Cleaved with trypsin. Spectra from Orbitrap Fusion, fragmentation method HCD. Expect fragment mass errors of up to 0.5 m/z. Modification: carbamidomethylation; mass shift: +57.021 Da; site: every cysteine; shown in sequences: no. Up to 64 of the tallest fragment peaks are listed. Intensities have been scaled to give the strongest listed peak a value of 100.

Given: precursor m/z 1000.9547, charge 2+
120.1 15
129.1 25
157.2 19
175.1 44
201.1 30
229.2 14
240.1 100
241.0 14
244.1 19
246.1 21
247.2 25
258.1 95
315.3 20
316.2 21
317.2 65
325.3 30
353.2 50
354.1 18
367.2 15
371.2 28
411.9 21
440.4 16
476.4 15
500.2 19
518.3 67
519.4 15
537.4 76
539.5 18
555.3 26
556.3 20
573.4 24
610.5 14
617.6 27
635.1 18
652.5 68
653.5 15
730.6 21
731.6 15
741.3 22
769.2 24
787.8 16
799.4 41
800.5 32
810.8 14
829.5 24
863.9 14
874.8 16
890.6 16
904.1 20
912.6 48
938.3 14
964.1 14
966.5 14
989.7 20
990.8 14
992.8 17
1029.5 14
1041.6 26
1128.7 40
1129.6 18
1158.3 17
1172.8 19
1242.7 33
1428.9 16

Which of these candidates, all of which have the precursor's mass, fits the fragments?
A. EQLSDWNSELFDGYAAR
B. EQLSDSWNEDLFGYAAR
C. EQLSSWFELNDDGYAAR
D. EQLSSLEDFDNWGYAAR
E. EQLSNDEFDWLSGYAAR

Candidate A. Count the b and y ions that match: 14 for A, 10 for B, 8 for C, 8 for D and 7 for E.

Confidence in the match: very high
Annotated peaks: 240.1 [b2-H2O] | 258.1 [b2] | 537.4 [y5] | 652.5 [y6] | 317.2 [y3] | 353.2 [b3-H2O] | 912.6 [y8] | 175.1 [y1] | 799.4 [y7] | 1128.7 [y10] | 1242.7 [y11] | 371.2 [b3] | 555.3 [b5-H2O] | 1041.6 [y9] | 573.4 [b5] | 741.3 [b6-H2O] | 246.1 [y2] | 157.2 [y1-H2O] | 1129.6 [y10 iso1] | 992.8 [parent-NH3(2+)] | 1428.9 [y12] | 440.4 [b4-H2O] | 653.5 [y6 iso1] | 120.1 [immonium F] | 229.2 [y2-NH3]